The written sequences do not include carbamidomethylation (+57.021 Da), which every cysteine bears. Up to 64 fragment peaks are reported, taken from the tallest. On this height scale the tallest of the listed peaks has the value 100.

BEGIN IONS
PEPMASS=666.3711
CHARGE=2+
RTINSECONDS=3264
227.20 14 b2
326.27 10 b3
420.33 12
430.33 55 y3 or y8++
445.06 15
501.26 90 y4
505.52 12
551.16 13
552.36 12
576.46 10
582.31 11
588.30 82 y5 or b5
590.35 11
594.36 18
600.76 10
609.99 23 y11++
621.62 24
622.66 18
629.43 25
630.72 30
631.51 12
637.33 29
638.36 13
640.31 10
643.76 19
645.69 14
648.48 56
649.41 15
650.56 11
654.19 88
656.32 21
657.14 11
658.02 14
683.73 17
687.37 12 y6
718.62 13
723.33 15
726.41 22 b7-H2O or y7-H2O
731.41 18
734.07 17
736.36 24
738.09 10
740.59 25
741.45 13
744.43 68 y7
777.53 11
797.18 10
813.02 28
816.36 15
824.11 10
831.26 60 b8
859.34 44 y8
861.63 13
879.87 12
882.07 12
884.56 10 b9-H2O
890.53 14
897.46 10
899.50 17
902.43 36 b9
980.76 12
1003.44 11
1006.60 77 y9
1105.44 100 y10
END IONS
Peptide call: ILVFDGVSAPWK (near certain)
Explained intensity: 45%
Bonds covered: 8 of 11
Stretches of unproven order: V7-S8, P10-K12

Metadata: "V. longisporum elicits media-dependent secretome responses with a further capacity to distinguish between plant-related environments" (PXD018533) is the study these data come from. Sample from Verticillium longisporum. Recorded for this sample: strain: Vl43; material: culture supernatant (exoproteome); medium: simulated xylem medium; time: 4 days in test medium after 4 days pre-culture. Cleavage enzyme: trypsin. Precursors were fragmented using CID; instrument: LTQ Orbitrap Velos. MS2 resolution: low (0.5 m/z tolerance).